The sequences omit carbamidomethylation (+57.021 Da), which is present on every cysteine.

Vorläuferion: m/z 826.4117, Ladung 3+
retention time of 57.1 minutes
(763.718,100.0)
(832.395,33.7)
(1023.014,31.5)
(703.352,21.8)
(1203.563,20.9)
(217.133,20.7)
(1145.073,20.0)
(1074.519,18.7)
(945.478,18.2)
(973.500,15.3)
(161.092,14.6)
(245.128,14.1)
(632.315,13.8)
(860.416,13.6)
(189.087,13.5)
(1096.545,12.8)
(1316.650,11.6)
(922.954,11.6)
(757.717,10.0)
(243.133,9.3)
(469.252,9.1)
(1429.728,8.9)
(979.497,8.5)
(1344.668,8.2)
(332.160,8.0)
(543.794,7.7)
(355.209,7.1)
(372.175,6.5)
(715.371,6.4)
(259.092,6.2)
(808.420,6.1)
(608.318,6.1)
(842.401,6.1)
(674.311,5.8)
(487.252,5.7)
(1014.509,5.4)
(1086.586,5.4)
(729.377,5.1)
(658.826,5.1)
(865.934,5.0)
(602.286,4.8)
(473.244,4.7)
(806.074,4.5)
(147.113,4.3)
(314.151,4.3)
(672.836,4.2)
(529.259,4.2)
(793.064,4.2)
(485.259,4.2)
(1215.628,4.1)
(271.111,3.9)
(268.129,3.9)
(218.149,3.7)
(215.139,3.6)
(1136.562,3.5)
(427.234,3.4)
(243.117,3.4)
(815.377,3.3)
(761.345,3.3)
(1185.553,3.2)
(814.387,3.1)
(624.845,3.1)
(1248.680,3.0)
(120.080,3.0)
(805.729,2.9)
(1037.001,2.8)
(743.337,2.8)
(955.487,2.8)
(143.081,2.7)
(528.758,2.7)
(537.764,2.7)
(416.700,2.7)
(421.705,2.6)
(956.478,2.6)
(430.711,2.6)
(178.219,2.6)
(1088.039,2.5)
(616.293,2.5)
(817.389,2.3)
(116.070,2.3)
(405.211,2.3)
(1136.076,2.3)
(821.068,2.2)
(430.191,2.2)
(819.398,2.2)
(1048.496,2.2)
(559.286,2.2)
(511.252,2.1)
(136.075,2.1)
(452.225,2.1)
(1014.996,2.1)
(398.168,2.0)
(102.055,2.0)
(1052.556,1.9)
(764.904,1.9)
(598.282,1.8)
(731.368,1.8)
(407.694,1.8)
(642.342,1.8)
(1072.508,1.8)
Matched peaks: 147.113 is y1 | 218.149 is y2 | 355.209 is y3 | 469.252 is y4 | 632.315 is y5 | 703.352 is y6 | 832.395 is y7 | 416.700 is y7^2 | 945.478 is y8 | 473.244 is y8^2 | 1074.519 is y9 | 537.764 is y9^2 | 1203.563 is y10 | 602.286 is y10^2 | 1316.650 is y11 | 658.826 is y11^2 | 1429.728 is y12 | 715.371 is y12^2 | 764.904 is y13^2 | 808.420 is y14^2 | 865.934 is y15^2 | 922.954 is y16^2 | 979.497 is y17^2 | 1023.014 is y18^2 | 1096.545 is y19^2 | 731.368 is y19^3 | 1145.073 is y20^2 | 763.718 is y20^3 | 189.087 is b2 | 1048.496 is b10 | 452.225 is y4-NH3 | 814.387 is y7-H2O | 407.694 is y7-H2O^2 | 528.758 is y9-H2O^2 | 1185.553 is y10-H2O | 1014.509 is y18-NH3^2 | 1088.039 is y19-NH3^2 | 1136.076 is y20-H2O^2 | 1136.562 is y20-NH3^2 | 268.129 is b3-H2O | 161.092 is a2 | 215.139 is internal-LE-CO | 217.133 is internal-PF-CO | 243.133 is internal-LE | 245.128 is internal-PF | 259.092 is internal-EE | 314.151 is internal-SPF-H2O | 332.160 is internal-SPF | 372.175 is internal-LEE | 430.191 is internal-SLND | 485.259 is internal-LLEE | 559.286 is internal-PFSLN | 674.311 is internal-PFSLND | 102.055 is imm E | 120.080 is imm F | 136.075 is imm Y
Shortlist:
1) TSPFSLNDSVLLEEIEAYNHAK (99%)
Mods: none
Calculated mass: 2476.2122 Da
Error: +0.4 ppm
Bond coverage: 20 of 21
Measured neutral mass: 2476.213 Da
Order not fixed by the main ion series: T1-S2

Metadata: The sample: run type: standard. Peptide fragmentation: HCD. The sample consists of synthetic peptides.